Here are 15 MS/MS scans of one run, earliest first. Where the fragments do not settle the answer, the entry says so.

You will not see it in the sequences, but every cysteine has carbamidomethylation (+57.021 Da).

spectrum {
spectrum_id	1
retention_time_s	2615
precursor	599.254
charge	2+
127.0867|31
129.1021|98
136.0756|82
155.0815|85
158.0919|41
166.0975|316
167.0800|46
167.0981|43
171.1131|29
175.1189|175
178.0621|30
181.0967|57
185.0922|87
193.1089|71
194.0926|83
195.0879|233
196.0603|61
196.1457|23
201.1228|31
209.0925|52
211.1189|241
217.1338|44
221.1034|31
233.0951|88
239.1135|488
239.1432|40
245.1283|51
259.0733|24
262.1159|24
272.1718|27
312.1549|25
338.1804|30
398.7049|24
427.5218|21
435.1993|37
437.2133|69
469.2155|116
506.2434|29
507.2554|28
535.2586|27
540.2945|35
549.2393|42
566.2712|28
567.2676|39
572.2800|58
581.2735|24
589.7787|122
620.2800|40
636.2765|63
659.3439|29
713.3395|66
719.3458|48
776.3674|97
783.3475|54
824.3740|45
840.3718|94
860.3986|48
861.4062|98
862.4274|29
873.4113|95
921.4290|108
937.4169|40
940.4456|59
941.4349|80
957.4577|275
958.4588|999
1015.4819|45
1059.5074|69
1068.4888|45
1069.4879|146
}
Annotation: 158.0919 y1-NH3, 175.1189 y1, 233.0951 a2, 437.2133 y8-CH4SO(2+), 469.2155 y8(2+), 572.2800 y5-CH4SO, 636.2765 y5, 719.3458 y6-CH4SO, 776.3674 y7-CH4SO, 783.3475 y6, 840.3718 y7, 937.4169 y8
Assignment: EMPGFGEQM[+15.9949]R
Assignment confidence: 0.90
Measured neutral mass: 1196.493 Da

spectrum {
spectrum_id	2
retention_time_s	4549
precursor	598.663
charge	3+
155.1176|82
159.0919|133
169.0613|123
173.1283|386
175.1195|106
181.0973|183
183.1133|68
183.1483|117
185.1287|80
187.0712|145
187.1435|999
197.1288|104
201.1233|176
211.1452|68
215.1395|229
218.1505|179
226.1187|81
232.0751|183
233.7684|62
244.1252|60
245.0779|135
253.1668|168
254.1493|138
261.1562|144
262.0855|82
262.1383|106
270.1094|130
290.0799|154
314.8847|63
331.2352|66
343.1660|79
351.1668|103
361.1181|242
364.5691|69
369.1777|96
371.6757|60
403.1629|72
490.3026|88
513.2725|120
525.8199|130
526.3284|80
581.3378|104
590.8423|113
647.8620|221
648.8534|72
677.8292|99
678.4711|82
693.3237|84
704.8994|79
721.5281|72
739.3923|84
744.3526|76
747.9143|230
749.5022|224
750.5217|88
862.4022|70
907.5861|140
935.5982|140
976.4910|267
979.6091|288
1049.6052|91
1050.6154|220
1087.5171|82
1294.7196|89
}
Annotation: 169.0613 b2-H2O, 187.0712 b2, 201.1233 y2-NH3, 218.1505 y2, 331.2352 y3, 369.1777 b4-H2O, 490.3026 y9(2+), 525.8199 y10(2+), 581.3378 y11-H2O(2+), 647.8620 y12(2+), 739.3923 y14-NH3(2+), 744.3526 b7, 747.9143 y14(2+), 979.6091 y9, 1294.7196 y12
Assignment: EGISIDEAPVRPAQLAK
Assignment confidence: 0.90
Measured neutral mass: 1792.967 Da

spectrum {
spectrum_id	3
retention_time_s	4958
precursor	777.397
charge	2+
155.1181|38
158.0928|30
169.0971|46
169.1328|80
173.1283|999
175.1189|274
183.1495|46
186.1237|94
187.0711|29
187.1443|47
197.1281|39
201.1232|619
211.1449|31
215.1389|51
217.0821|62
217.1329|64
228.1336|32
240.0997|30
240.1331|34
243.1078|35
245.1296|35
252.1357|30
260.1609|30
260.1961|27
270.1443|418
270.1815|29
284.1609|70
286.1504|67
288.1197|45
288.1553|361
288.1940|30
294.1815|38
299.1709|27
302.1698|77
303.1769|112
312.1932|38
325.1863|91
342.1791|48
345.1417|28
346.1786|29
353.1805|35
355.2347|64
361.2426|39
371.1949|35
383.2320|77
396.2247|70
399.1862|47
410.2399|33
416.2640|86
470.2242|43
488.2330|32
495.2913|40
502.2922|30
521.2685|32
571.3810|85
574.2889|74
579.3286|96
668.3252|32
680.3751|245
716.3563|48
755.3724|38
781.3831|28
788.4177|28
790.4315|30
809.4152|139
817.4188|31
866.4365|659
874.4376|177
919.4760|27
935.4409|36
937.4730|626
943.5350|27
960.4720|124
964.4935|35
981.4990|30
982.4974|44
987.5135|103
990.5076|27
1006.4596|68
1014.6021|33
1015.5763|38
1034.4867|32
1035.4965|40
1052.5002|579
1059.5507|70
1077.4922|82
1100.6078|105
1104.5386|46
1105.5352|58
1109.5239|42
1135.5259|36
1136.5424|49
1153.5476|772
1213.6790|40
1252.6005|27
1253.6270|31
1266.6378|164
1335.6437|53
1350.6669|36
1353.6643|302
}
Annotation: 158.0928 y1-NH3, 173.1283 a2, 175.1189 y1, 187.0711 int. DA, 187.1443 int. LT-CO, 197.1281 int. LT-H2O, 201.1232 b2, 215.1389 int. LT, 217.0821 int. TD, 260.1609 a3, 270.1443 b3-H2O, 284.1609 int. SLT-H2O, 286.1504 y2-NH3, 288.1197 int. TDA, 288.1553 b3, 302.1698 int. SLT, 303.1769 y2, 345.1417 int. TDAG, 383.2320 b4-H2O, 416.2640 y3, 502.2922 b5, 579.3286 y4, 668.3252 y12-H2O(2+), 680.3751 y5, 809.4152 y6, 866.4365 y7, 937.4730 y8, 1034.4867 y9-H2O, 1035.4965 y9-H2O 13C, 1052.5002 y9, 1153.5476 y10, 1266.6378 y11, 1335.6437 y12-H2O, 1353.6643 y12
Assignment: SLSLTDAGETYLQR
Assignment confidence: 0.99
Measured neutral mass: 1552.779 Da

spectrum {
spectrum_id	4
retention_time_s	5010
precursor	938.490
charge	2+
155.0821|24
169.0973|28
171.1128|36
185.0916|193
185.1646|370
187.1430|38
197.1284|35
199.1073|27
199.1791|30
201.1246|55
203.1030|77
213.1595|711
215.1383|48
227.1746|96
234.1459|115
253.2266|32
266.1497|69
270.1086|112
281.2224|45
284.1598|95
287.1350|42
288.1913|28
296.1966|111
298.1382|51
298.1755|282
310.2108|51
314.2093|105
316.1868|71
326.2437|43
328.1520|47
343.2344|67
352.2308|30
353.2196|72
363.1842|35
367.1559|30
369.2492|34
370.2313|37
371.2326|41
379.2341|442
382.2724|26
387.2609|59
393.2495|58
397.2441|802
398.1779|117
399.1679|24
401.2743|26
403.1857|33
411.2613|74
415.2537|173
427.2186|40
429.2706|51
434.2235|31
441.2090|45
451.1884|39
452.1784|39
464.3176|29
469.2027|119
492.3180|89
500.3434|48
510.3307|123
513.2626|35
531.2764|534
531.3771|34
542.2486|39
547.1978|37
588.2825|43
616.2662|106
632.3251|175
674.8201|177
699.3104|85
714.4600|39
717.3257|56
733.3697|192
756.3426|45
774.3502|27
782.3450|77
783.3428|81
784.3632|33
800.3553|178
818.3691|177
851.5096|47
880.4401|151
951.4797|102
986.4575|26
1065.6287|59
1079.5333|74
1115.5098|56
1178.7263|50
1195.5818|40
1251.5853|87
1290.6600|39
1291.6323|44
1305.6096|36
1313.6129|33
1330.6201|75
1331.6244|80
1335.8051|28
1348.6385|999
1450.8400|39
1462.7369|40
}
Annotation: 155.0821 int. PG, 169.0973 int. PA, 171.1128 int. TP-CO, 185.0916 int. TT-H2O, 185.1646 a2, 187.1430 int. TI-CO, 197.1284 int. TI-H2O, 199.1073 int. TP, 201.1246 int. VT, 203.1030 int. TT, 213.1595 b2, 215.1383 int. TI, 234.1459 y2, 270.1086 int. PGD, 296.1966 b3-H2O, 298.1382 int. PAE, 298.1755 int. TTI-H2O, 314.2093 b3, 316.1868 int. TTI, 363.1842 y3, 387.2609 a4, 397.2441 b4-H2O, 415.2537 b4, 434.2235 y4, 469.2027 int. PGDQA, 510.3307 b5-H2O, 513.2626 y5-H2O, 531.2764 y5, 632.3251 y6, 674.8201 y13(2+), 733.3697 y7, 880.4401 y8, 951.4797 y9, 1079.5333 y10, 1251.5853 y12, 1330.6201 y13-H2O, 1331.6244 y13-NH3, 1348.6385 y13
Assignment: IVTTIPGDQAFTTPAESK
Assignment confidence: 0.99
Measured neutral mass: 1874.965 Da

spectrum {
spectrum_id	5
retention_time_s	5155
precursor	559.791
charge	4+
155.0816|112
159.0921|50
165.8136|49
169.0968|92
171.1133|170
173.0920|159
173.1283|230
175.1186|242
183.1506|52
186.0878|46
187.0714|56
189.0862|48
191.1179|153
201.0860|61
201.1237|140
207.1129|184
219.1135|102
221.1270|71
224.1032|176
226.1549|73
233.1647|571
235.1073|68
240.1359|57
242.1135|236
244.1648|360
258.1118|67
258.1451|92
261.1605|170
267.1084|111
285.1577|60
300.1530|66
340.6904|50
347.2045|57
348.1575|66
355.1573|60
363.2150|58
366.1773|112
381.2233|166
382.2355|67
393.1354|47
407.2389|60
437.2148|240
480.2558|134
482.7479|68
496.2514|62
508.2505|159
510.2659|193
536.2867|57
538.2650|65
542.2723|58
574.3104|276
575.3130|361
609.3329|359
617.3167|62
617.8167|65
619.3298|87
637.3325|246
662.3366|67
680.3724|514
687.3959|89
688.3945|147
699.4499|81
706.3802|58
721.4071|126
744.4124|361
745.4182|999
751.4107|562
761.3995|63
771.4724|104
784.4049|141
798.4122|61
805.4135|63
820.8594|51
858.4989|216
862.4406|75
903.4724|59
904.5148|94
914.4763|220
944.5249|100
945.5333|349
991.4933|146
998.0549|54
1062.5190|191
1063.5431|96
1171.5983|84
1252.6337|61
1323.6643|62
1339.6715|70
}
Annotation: 191.1179 y3(2+), 226.1549 y2-H2O, 233.1647 a2, 244.1648 y2, 261.1605 b2, 300.1530 int. EGI, 340.6904 y6(2+), 363.2150 y3-H2O, 366.1773 int. VEH, 381.2233 y3, 407.2389 int. GIHV, 437.2148 int. EGIH, 480.2558 y14(3+), 510.2659 y4, 609.3329 y5, 617.3167 b12-H2O(2+), 617.8167 b12-H2O(2+) 13C, 680.3724 y6, 751.4107 y7, 798.4122 b7, 805.4135 b16-H2O(2+), 914.4763 y8, 1339.6715 y13
Assignment: LFTEGIHVPAGEAYAAVEHPK
Assignment confidence: 0.99
Measured neutral mass: 2235.135 Da

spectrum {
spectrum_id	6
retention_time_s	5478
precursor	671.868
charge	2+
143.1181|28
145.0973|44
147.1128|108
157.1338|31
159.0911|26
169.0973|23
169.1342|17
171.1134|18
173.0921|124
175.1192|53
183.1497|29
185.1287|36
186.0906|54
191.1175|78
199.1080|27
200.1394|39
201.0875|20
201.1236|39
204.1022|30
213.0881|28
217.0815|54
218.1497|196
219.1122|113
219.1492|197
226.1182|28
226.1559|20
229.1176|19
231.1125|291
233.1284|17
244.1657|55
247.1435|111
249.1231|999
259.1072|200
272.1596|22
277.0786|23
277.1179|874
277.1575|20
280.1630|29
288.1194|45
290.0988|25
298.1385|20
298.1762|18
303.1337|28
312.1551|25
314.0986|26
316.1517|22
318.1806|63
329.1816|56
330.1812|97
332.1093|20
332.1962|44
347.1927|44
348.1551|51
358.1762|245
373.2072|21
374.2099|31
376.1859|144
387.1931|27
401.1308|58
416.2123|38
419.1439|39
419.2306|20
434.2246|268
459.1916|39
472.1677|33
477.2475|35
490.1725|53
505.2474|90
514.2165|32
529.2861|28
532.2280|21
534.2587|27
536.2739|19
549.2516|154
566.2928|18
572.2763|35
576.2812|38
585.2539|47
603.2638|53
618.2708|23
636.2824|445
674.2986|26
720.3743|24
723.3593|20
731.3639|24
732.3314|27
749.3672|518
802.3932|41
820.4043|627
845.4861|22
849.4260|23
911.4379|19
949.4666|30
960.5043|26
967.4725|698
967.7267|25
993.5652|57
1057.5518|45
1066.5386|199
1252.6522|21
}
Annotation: 145.0973 a2, 147.1128 y1, 173.0921 b2, 226.1559 y2-H2O, 244.1657 y2, 373.2072 y3, 529.2861 y9(2+), 845.4861 y7, 960.5043 y8, 993.5652 y9-CH4SO, 1057.5518 y9
Assignment: TAIPDVM[+15.9949]IIEPK
Assignment confidence: 0.90
Measured neutral mass: 1341.721 Da
Probable co-eluting peptide: EFVFALSDSEAK, 2+, precursor 671.83. Ions: 218.1497 y2, 277.1179 b2, 347.1927 y3, 376.1859 b3, 434.2246 y4, 549.2516 y5, 636.2824 y6, 749.3672 y7, 820.4043 y8, 967.4725 y9, 1066.5386 y10

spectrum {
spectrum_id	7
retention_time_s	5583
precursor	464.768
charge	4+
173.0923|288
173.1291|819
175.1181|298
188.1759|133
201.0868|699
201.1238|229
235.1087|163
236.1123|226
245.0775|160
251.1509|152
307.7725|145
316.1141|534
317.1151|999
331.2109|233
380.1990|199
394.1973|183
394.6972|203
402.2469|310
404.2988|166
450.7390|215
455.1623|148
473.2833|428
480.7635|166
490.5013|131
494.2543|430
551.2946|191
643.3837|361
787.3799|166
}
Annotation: 173.1291 a2, 175.1181 y1, 201.1238 b2, 331.2109 y3, 402.2469 y4, 473.2833 y5, 494.2543 b9(2+), 643.3837 y7
Assignment: TVLGNHDIHLLAVAAGVR
Assignment confidence: 0.90
Measured neutral mass: 1855.043 Da

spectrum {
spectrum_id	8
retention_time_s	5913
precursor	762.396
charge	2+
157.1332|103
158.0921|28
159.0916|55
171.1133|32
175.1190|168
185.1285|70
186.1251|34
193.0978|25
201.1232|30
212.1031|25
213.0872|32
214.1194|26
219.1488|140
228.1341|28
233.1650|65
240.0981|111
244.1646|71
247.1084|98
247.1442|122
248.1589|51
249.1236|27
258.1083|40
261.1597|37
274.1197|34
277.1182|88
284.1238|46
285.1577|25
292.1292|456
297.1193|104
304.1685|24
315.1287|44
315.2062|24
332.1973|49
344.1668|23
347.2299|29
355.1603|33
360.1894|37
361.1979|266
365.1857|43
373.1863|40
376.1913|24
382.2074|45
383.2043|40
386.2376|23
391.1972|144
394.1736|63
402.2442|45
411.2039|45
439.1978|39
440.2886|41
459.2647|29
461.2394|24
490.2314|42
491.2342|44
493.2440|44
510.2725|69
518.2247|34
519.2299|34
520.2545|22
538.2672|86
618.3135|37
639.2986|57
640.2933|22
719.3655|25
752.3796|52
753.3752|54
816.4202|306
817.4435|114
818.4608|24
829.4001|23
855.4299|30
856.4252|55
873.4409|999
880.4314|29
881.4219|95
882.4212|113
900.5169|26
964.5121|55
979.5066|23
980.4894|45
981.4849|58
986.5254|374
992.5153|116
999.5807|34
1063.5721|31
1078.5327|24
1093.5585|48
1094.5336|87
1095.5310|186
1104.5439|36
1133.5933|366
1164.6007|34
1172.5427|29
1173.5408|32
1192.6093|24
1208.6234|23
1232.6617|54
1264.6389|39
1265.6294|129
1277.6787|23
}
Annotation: 158.0921 y1-NH3, 171.1133 int. IG, 175.1190 y1, 219.1488 int. FV-CO, 228.1341 int. NI, 233.1650 int. FI-CO, 247.1442 int. FV, 261.1597 int. FI, 274.1197 b3-H2O, 292.1292 b3, 373.1863 b4-H2O, 391.1972 b4, 402.2442 y3, 510.2725 a5, 520.2545 b5-H2O, 538.2672 b5, 618.3135 y5, 719.3655 y6, 816.4202 y7, 855.4299 y8-H2O, 873.4409 y8, 986.5254 y9, 1104.5439 b11-H2O, 1133.5933 y10, 1232.6617 y11
Assignment: SGFVFIGPTSENIR
Assignment confidence: 0.99
Measured neutral mass: 1522.777 Da

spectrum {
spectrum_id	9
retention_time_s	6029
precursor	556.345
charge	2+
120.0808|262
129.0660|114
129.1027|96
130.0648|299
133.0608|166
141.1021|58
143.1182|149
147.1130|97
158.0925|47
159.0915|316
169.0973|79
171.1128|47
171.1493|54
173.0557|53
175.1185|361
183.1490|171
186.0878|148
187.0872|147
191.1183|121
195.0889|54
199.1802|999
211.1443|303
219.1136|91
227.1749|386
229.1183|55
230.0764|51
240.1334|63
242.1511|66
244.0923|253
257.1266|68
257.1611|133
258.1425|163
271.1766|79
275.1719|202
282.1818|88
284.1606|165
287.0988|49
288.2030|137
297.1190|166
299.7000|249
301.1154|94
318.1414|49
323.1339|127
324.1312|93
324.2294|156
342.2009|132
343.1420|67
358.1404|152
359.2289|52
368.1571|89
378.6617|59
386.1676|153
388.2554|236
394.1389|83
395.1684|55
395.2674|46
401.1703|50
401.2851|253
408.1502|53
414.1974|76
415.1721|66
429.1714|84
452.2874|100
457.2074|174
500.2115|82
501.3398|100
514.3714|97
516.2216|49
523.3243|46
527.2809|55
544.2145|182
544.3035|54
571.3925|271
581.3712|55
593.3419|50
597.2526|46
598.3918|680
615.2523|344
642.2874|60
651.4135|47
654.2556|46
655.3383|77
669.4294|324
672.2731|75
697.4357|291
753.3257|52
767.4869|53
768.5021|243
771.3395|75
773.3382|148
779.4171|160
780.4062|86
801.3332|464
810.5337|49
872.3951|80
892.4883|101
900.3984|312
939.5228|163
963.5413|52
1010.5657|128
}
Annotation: 158.0925 y1-NH3, 175.1185 y1, 271.1766 y2-NH3, 284.1606 b3-H2O, 288.2030 y2, 697.4357 y6, 810.5337 y7
Assignment: STLIPLQALR
Assignment confidence: 0.90
Measured neutral mass: 1110.675 Da

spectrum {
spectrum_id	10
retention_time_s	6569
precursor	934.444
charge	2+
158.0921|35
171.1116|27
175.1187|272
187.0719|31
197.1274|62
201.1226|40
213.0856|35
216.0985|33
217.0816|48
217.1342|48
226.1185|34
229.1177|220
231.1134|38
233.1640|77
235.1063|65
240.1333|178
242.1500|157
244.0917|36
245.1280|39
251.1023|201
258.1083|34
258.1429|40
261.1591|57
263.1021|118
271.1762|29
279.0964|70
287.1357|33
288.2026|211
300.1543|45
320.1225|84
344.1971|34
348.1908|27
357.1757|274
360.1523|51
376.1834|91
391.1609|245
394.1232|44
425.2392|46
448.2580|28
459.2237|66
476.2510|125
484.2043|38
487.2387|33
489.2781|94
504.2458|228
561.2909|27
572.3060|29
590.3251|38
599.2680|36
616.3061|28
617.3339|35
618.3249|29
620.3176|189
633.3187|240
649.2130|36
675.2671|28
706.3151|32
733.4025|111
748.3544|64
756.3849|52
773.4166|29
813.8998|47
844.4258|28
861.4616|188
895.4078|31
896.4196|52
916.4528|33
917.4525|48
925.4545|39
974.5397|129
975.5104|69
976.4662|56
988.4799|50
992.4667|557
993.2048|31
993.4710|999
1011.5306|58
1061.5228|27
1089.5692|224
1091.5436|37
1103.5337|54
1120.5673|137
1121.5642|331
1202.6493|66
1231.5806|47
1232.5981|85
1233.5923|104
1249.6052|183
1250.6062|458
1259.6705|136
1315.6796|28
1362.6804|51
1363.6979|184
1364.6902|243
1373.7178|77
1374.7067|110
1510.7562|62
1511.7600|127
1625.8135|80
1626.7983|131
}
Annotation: 158.0921 y1-NH3, 175.1187 y1, 251.1023 a2, 279.0964 b2, 394.1232 b3, 489.2781 y4, 620.3176 y5, 649.2130 b6-NH3, 733.4025 y6, 844.4258 y7-NH3, 861.4616 y7, 974.5397 y8, 1089.5692 y9, 1202.6493 y10, 1259.6705 y11, 1373.7178 y12
Assignment: DYDTNGLDIQIMSQVR
Assignment confidence: 0.99
Measured neutral mass: 1866.873 Da

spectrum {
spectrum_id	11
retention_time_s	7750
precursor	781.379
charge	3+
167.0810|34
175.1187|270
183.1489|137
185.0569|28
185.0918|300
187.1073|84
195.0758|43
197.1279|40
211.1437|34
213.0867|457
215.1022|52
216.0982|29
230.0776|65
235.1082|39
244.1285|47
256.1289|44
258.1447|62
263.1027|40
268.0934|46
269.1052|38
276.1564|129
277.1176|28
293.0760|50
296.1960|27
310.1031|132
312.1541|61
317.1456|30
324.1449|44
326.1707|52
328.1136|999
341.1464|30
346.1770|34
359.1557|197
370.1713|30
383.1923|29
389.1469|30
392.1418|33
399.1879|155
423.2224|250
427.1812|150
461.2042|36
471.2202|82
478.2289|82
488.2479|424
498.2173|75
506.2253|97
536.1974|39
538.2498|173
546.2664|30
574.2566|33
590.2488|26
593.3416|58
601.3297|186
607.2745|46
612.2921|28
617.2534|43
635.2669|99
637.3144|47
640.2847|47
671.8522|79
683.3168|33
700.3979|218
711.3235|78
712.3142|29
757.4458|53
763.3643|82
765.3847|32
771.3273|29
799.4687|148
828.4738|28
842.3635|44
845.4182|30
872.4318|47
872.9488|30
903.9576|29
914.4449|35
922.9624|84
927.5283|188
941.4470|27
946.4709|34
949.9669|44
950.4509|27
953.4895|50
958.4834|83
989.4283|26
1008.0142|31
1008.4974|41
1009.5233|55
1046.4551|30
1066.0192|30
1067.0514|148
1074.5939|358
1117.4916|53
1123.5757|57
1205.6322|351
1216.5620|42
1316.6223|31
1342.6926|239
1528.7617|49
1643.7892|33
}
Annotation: 175.1187 y1, 183.1489 int. LP-CO, 185.0918 a2, 187.1073 int. DV-CO, 195.0758 b2-H2O, 211.1437 int. LP, 213.0867 b2, 215.1022 int. DV, 216.0982 int. TN, 269.1052 int. HM, 310.1031 b3-H2O, 312.1541 int. PDV, 317.1456 int. TTN, 324.1449 int. WH, 328.1136 b3, 383.1923 int. PDVA, 399.1879 a4, 427.1812 b4, 471.2202 y4-NH3, 488.2479 y4, 498.2173 b5, 601.3297 y5, 671.8522 y11(2+), 700.3979 y6, 799.4687 y7, 872.4318 y14(2+), 914.4449 y15-NH3(2+), 922.9624 y15(2+), 927.5283 y8, 949.9669 y16-NH3(2+), 958.4834 y16(2+), 1008.0142 y17(2+), 1074.5939 y9, 1205.6322 y10, 1342.6926 y11, 1528.7617 y12
Assignment: DPDVATTNWHMFQVVLPTDR
Assignment confidence: 0.99
Measured neutral mass: 2341.115 Da

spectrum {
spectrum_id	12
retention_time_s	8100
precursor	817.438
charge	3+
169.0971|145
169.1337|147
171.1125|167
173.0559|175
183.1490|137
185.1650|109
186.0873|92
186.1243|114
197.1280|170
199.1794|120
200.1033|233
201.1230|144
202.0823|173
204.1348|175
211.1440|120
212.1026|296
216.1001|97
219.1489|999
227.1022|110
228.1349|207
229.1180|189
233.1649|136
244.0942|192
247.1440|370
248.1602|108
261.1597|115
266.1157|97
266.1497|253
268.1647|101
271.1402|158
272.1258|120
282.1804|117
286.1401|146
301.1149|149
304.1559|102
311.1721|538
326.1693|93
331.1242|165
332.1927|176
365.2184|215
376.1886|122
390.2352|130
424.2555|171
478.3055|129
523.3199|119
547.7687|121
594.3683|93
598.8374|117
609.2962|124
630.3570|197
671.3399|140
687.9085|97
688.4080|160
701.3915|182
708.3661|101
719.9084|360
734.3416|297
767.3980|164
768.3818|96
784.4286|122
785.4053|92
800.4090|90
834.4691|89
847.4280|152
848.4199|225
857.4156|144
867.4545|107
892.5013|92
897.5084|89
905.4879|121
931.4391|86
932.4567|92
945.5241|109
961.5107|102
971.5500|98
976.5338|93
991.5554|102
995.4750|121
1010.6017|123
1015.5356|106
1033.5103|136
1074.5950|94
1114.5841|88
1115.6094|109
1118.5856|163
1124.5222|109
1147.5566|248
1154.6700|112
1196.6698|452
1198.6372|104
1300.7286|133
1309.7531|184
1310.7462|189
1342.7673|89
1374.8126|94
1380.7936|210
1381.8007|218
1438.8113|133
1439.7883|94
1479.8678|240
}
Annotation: 186.1243 y2-H2O, 202.0823 b2, 204.1348 y2, 331.1242 b3, 332.1927 y4, 630.3570 y7, 671.3399 b6, 687.9085 y15-CH4SO(2+), 688.4080 y15-CH4SO(2+) 13C, 701.3915 y8, 719.9084 y15(2+), 784.4286 y9-CH4SO, 848.4199 y9, 961.5107 y10, 995.4750 b9-NH3, 1010.6017 y11-CH4SO, 1074.5950 y11, 1374.8126 y15-CH4SO, 1438.8113 y15
Assignment: SNELNLNVQPPAVILM[+15.9949]AGLQGAGK
Assignment confidence: 0.90
Measured neutral mass: 2449.292 Da

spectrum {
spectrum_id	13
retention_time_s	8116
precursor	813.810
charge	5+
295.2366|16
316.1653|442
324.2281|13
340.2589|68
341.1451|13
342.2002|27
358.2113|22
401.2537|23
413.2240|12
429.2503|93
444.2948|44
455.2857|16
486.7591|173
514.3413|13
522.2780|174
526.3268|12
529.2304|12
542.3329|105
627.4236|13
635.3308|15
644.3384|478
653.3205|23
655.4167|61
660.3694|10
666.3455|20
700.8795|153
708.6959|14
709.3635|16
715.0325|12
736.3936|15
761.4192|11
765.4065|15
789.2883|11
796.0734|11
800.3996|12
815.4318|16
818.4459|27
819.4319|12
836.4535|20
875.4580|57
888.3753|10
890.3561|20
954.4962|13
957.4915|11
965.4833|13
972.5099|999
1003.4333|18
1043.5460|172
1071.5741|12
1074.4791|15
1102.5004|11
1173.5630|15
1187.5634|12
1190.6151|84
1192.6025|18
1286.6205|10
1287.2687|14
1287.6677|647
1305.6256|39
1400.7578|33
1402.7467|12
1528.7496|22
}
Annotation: 653.3205 y11(2+), 666.3455 y5, 736.3936 b7, 765.4065 y6, 818.4459 y7-H2O, 819.4319 y7-NH3, 836.4535 y7, 965.4833 y8, 1192.6025 b21(2+), 1305.6256 y11, 1402.7467 b13-NH3
Assignment: LHAETLAVLDKVETHYGYTIEQFTPDQEAVENYLK
Assignment confidence: 0.60
Not ruled out: something else, 0.40
Measured neutral mass: 4064.014 Da

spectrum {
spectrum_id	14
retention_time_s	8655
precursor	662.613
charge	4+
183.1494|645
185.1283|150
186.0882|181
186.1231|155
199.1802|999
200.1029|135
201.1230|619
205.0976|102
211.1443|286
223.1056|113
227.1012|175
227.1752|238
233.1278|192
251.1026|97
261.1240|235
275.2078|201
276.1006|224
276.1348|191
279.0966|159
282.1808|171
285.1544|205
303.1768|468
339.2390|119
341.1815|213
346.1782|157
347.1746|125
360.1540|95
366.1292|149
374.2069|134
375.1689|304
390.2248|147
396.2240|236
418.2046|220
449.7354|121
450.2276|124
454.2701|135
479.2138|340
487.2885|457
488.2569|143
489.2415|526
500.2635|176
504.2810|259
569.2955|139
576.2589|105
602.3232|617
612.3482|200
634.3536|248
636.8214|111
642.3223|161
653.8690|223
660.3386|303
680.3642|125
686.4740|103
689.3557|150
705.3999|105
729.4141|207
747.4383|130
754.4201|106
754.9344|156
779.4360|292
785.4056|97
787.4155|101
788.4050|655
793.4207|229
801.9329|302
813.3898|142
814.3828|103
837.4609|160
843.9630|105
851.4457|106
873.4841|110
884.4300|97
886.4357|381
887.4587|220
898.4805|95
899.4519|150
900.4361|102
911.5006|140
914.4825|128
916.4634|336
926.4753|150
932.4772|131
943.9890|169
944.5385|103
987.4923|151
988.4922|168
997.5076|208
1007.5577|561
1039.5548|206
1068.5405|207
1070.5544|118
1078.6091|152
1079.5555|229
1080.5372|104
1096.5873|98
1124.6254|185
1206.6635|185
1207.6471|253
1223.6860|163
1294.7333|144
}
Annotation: 199.1802 a2, 227.1752 b2, 275.2078 y2, 487.2885 y4, 504.2810 y8(2+), 612.3482 b12(2+), 634.3536 y5, 747.4383 y6, 1007.5577 y8, 1039.5548 b10, 1078.6091 y9, 1206.6635 y11, 1223.6860 b12, 1294.7333 b13
Assignment: LILSGFHEAALAAFGAAPYIFPDKK
Assignment confidence: 0.90
Measured neutral mass: 2646.423 Da

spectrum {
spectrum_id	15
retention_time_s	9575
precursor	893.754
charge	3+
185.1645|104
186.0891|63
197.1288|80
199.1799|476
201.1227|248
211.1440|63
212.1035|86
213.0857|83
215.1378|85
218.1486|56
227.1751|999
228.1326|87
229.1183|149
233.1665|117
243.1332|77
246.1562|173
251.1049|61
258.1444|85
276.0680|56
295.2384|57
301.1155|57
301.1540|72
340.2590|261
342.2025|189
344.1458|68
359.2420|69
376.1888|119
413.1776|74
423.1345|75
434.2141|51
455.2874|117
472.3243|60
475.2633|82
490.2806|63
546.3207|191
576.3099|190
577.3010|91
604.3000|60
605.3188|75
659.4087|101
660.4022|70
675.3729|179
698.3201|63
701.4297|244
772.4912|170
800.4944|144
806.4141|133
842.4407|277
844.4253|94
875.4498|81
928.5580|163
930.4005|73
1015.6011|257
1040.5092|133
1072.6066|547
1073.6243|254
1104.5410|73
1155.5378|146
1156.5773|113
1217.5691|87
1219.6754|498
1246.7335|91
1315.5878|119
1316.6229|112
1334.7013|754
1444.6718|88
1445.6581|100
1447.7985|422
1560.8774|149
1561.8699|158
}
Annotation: 233.1665 a2, 376.1888 b3, 475.2633 y4, 576.3099 y5, 604.3000 b5, 675.3729 y6, 806.4141 y7, 875.4498 y8-H2O, 1040.5092 y9, 1104.5410 b11, 1155.5378 y10, 1315.5878 y11
Assignment: FLDEVSLGDGAIFCDFSMVTSNVR
Assignment confidence: 0.90
Measured neutral mass: 2678.240 Da
Probable co-eluting peptide: ILILDFGSQVTQLIAR, 2+, precursor 894.03. Ions: 227.1751 b2, 246.1562 y2, 340.2590 b3, 359.2420 y3, 472.3243 y4, 701.4297 y6, 800.4944 y7, 928.5580 y8, 1072.6066 y10, 1219.6754 y11, 1334.7013 y12, 1447.7985 y13, 1560.8774 y14

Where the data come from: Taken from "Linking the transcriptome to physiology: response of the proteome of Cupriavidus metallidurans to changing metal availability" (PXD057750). Species of origin: Cupriavidus metallidurans CH34. The sample: medium: Tris-buffered mineral salt medium with sodium gluconate. The proteins were cleaved with trypsin. Data were collected with HCD fragmentation on Orbitrap Exploris 480.